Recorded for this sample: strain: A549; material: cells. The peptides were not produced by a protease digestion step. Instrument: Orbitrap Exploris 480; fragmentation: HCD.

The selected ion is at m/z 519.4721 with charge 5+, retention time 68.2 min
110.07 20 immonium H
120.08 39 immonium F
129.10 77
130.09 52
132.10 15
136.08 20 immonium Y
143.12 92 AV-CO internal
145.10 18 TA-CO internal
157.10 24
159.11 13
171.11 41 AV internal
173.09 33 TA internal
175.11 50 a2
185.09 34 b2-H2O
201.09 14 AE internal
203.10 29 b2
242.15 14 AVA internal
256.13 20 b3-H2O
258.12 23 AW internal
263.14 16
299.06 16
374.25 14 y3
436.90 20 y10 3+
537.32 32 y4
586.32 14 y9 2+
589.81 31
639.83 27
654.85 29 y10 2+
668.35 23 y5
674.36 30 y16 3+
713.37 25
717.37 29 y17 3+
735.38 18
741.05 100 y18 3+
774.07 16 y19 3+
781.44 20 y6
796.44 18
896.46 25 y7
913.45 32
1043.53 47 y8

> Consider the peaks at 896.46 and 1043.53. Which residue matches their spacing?
The residue mass of phenylalanine (F) is 147.07, which matches the gap of 147.07.

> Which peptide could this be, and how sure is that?
TTAVAEAWARLDHKFDLMYAKR, probability 99%

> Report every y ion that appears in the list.
y3, y4, y5, y6, y7, y8, y9, y10, y16, y17, y18 and y19.

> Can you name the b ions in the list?
b2.

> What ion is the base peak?
The ion at m/z 741.05 is y18 3+, corresponding to the last 18 residues (AEAWARLDHKFDLMYAKR), charge 3+.

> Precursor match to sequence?
The calculated m/z equals 519.4727; accordingly, the error equals -1.2 ppm.